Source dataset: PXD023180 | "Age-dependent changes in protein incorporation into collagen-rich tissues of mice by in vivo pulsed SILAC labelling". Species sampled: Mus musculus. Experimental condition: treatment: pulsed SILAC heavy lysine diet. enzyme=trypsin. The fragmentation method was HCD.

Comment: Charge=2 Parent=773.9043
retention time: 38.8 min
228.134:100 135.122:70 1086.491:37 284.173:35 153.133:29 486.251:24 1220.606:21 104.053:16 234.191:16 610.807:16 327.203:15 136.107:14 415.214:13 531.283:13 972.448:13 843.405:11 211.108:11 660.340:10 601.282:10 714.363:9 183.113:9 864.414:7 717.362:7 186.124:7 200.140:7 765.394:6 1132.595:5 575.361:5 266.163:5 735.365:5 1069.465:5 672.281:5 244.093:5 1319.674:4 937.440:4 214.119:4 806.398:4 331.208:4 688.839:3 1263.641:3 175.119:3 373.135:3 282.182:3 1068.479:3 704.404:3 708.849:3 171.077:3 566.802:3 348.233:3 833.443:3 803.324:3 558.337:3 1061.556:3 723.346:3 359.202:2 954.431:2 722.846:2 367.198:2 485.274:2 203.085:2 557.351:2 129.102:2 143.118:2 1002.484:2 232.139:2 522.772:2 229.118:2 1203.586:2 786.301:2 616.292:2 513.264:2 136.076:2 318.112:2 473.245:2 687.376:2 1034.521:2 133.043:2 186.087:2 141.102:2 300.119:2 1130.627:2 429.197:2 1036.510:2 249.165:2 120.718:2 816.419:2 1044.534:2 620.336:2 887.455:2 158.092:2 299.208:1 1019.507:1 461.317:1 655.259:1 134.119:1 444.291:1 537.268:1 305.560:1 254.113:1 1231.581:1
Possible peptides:
- LNVK(+6.02)NEELDAMMK(+6.02) 0.99
Modified residues: a heavy SILAC label on K4 and a heavy SILAC label on K13
Theoretical neutral mass: 1545.7934 Da
Annotated peaks:
104.053: immonium M
135.122: y1-H2O
136.107: y1-NH3
153.133: y1
186.124: internal NV-CO
200.140: a2
203.085: internal AM
211.108: b2-NH3
214.119: internal NV
228.134: b2
229.118: internal LD
234.191: internal VK(+6.02)
244.093: internal NE
249.165: internal K(+6.02)N
266.163: y2-H2O
284.173: y2
299.208: a3
318.112: internal DAM
327.203: b3
348.233: internal NVK(+6.02)
373.135: internal NEE
415.214: y3
429.197: internal ELDA
444.291: b4-NH3
461.317: b4
486.251: y4
522.772: b9-NH3^2+
531.283: b9^2+
557.351: b5-H2O
558.337: b5-NH3
566.802: b10^2+
575.361: b5
601.282: y5
610.807: y10^2+
660.340: y11^2+
687.376: b6-NH3
688.839: b12-H2O^2+
704.404: b6
708.849: y12-NH3^2+
714.363: y6
717.362: y12^2+
765.394: precursor-NH3^2+
816.419: b7-NH3
833.443: b7
843.405: y7
954.431: y8-H2O
972.448: y8
1044.534: b9-NH3
1061.556: b9
1068.479: y9-H2O
1069.465: y9-NH3
1086.491: y9
1132.595: b10
1203.586: y10-NH3
1220.606: y10
1263.641: b11
1319.674: y11